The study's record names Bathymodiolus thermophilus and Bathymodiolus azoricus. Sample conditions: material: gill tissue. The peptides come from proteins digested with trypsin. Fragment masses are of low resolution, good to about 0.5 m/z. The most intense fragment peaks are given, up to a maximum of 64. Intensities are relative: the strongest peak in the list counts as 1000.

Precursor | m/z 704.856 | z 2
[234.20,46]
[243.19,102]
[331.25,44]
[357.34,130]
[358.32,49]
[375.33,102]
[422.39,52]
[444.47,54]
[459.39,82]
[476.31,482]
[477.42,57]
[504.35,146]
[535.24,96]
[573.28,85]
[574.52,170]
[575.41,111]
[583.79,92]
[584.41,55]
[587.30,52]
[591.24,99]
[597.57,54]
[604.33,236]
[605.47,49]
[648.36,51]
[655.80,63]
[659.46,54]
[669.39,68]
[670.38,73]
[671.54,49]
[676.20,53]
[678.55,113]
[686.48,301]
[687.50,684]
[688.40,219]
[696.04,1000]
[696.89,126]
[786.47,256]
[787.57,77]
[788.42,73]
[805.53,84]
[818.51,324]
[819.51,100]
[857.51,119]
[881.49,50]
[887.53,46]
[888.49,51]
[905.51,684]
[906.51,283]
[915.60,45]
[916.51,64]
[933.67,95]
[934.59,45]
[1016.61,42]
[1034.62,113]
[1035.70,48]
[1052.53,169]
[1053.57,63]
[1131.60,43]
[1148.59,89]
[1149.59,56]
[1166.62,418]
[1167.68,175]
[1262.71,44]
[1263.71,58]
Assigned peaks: {"375.33": "y3+", "476.31": "y4+", "604.33": "y5+", "818.51": "y7+", "905.51": "y8+", "1052.53": "y9+", "1166.62": "y10+", "583.79": "y10++", "648.36": "y11++", "243.19": "b2+", "504.35": "b4+", "591.24": "b5+", "805.53": "b7+", "933.67": "b8+", "1034.62": "b9+", "1148.59": "b10+", "1262.71": "b11+", "587.30": "y5-NH3+", "887.53": "y8-H2O+", "888.49": "y8-NH3+", "573.28": "b5-H2O+", "686.48": "b6-H2O+", "915.60": "b8-H2O+", "916.51": "b8-NH3+", "1016.61": "b9-H2O+", "1131.60": "b10-NH3+", "357.34": "b3+ or y3-H2O+", "696.04": "parent-H2O++", "477.42": "y4+ isotope", "605.47": "y5+ isotope", "819.51": "y7+ isotope", "906.51": "y8+ isotope", "934.59": "b8+ isotope", "1035.70": "b9+ isotope", "1053.57": "y9+ isotope", "1167.68": "y10+ isotope"}
Proposed peptides: {"IENFSLTQTNNK": 0.99}
Chemical formula: C60H97N17O22
Calculated monoisotopic mass: 1407.6994 Da
Bonds covered: 10 of 11
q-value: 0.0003
Measured neutral mass: 1407.697 Da
Residues the ladder does not order: L6-T7